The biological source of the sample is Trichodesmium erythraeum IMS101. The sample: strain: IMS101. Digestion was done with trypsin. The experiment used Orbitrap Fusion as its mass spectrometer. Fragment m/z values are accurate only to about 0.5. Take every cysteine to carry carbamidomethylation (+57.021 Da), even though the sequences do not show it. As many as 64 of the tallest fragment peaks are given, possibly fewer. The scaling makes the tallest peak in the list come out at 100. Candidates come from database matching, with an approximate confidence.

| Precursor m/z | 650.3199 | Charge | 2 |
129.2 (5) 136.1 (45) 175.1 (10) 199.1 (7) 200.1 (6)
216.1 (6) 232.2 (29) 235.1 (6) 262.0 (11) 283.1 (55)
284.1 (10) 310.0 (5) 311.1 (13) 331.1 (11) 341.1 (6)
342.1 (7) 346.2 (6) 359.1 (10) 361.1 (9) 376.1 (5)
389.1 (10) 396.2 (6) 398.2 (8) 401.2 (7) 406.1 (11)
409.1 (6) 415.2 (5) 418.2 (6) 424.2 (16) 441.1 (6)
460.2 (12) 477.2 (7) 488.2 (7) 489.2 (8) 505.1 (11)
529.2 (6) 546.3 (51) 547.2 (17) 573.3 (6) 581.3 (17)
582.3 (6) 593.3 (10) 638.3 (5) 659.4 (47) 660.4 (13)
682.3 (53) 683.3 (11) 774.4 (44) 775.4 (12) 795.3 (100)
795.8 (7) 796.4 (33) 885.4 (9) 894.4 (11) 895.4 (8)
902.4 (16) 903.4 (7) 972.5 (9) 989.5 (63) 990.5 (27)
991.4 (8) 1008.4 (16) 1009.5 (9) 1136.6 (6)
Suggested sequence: YFSQDIGINSR - 99%
Modified residues: none
Chemical formula: C57H86N16O19
Monoisotopic mass: 1298.6255 Da
Error: -0.2 ppm
Share of listed intensity explained: 44%
Backbone bonds with an ion: 10 of 10
Protein match: DegT/DnrJ/EryC1/StrS aminotransferase (Tery_2511, Q111V7)
Protein's organism: Trichodesmium erythraeum
Neutral mass: 1298.625 Da
Order not shown by the fragments: none
Fragment ions: 175.1 = y(1), 262.0 = y(2), 283.1 = a(2), 311.1 = b(2), 359.1 = y(3)-NH3, 376.1 = y(3), 398.2 = b(3), 489.2 = y(4), 529.2 = y(5)-NH3, 546.3 = y(5), 547.2 = y(5) M+1, 659.4 = y(6), 660.4 = y(6) M+1, 774.4 = y(7), 775.4 = y(7) M+1, 885.4 = y(8)-NH3, 902.4 = y(8), 903.4 = y(8) M+1, 972.5 = y(9)-NH3, 989.5 = y(9), 990.5 = y(9) M+1, 1136.6 = y(10)